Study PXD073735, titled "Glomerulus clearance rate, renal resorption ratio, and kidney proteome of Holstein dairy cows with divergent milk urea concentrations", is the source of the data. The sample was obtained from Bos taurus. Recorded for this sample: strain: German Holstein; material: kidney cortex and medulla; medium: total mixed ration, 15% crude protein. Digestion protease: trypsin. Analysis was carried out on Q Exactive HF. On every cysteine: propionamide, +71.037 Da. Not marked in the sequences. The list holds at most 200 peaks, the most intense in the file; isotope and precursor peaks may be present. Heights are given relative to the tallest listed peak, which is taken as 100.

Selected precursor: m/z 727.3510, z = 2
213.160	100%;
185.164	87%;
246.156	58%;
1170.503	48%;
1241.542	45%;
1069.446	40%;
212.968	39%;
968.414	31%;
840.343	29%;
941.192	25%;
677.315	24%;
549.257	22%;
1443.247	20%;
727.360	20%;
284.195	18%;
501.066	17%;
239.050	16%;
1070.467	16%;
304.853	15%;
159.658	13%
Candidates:
#1 VLATTQM(+31.99)QSTDAR (90%)
Monoisotopic mass: 1452.6879 Da
Explained intensity: 74%
Cleavages seen: 8 of 12
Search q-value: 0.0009
Assigned peaks: a2+ (185.164) | b2+ (213.160) | y2+ (246.156) | b3+ (284.195) | y5+ (549.257) | y6+ (677.315) | y7+ (840.343) | y8+ (968.414) | y9+ (1069.446) | y10+ (1170.503) | y11+ (1241.542)